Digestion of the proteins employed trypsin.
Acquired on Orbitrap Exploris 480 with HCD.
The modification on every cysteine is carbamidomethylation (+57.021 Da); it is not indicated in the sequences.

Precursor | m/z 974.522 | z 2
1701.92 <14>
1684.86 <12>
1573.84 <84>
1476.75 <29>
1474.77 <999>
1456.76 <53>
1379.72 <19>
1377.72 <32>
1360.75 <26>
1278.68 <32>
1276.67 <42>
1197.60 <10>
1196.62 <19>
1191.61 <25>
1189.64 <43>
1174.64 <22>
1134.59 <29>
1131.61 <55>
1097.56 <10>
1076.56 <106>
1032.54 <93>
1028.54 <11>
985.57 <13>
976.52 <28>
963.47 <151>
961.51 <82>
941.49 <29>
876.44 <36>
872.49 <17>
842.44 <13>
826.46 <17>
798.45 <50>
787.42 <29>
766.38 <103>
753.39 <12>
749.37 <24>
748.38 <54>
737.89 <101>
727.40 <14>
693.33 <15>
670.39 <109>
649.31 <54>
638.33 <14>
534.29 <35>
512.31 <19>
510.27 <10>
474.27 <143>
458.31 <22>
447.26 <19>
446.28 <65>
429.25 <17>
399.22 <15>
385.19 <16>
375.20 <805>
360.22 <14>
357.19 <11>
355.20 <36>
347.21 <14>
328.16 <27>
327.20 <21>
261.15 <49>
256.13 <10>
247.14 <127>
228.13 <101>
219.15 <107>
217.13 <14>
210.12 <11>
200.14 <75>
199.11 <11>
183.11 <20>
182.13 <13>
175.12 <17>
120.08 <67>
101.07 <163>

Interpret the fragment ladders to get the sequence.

Precursor record: m/z 974.522 | charge 2+ | neutral mass 1947.029 Da.

The y ladder begins at 19.018 (water plus a proton) and is read from the C-terminus:
y? 261.15: +242.13 = possibly E + L/I, or K + N (order not shown)
y? 360.22: +99.07 = V
y? 447.26: +87.04 = S
y? 534.29: +87.03 = S
y? 649.31: +115.02 = D
y? 748.38: +99.07 = V
y? 876.44: +128.06 = Q
y? 963.47: +87.03 = S
y? 1076.56: +113.09 = L/I
y? 1189.64: +113.08 = L/I
y? 1276.67: +87.03 = S
y? 1377.72: +101.05 = T
y? 1474.77: +97.05 = P
y? 1573.84: +99.07 = V
Final y -> MH+: 374.20 = a gap, left open

Take a proton (1.007) as the start and read the b series from the N-terminus:
b2 247.14: +246.13 = possibly F + V (order not shown)
b3 375.20: +128.06 = Q
b4 474.27: +99.07 = V
b? 872.49: +398.22 = a gap, left open
b? 985.57: +113.08 = L/I

So far the sequence reads [246.13]QVPTSLLSQVDSSV[242.13], with masses in place of the unread parts. Mass does not tell L from I, so L stands for either.

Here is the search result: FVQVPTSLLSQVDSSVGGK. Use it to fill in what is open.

FV weighs 246.137, for the gap of 246.13.
GGK weighs 242.138, for the gap of 242.13.
Calculated mass 1947.031 Da; observed 1947.029 Da.

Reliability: 99%
Fragment ions: 101.07: Q immonium, 120.08: F immonium, 199.11: PT internal, 200.14: VQ-CO internal, 219.15: a2, 228.13: VQ internal, 247.14: b2, 261.15: y3, 327.20: VQV internal, 347.21: a3, 357.19: b3-H2O, 360.22: y4, 375.20: b3, 399.22: PTSL internal, 429.25: y5-H2O, 446.28: a4, 447.26: y5, 474.27: b4, 512.31: PTSLL internal, 534.29: y6, 649.31: y7, 737.89: y15(2+), 748.38: y8, 787.42: y16(2+), 842.44: y17-H2O(2+), 872.49: b8, 876.44: y9, 963.47: y10, 985.57: b9, 1076.56: y11, 1189.64: y12, 1276.67: y13, 1377.72: y14, 1456.76: y15-H2O, 1474.77: y15, 1573.84: y16, 1684.86: y17-NH3